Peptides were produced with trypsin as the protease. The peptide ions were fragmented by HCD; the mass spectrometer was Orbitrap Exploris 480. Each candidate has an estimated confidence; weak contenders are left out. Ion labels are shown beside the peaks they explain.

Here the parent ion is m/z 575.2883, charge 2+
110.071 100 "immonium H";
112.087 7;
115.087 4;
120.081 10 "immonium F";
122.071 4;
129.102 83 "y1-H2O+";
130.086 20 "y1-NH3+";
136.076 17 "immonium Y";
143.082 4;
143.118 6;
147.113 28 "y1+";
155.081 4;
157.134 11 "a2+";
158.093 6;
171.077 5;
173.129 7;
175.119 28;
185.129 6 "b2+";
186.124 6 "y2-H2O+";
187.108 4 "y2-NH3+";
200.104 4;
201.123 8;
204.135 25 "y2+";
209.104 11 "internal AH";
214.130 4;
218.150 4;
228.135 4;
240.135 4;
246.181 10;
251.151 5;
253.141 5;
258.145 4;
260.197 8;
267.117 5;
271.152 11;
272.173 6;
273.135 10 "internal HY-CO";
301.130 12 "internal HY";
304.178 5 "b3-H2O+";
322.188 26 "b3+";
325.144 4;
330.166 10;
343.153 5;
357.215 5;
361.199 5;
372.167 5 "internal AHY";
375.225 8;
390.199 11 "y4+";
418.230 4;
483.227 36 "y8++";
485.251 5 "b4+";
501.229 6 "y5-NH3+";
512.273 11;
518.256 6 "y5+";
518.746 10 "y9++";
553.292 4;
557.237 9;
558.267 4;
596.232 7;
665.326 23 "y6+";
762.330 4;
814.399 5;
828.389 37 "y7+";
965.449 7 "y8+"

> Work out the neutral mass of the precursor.
1148.562 Da, calculated as (m/z − 1.00728) × 2.

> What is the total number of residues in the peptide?
A total of 10 residues.

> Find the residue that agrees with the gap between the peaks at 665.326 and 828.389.
Spacing 163.063 -> tyrosine (Y), residue mass 163.063.

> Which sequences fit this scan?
{"LAHYFQGEGK": "99%"}

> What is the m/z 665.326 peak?
That's y6+ at m/z 665.326, in other words the last 6 residues (FQGEGK), charge 1+.

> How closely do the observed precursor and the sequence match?
Expected m/z 575.2880; deviation +0.5 ppm.

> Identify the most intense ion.
The signal at m/z 110.071 corresponds to immonium H, namely the immonium ion of histidine.

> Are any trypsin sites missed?
No missed sites.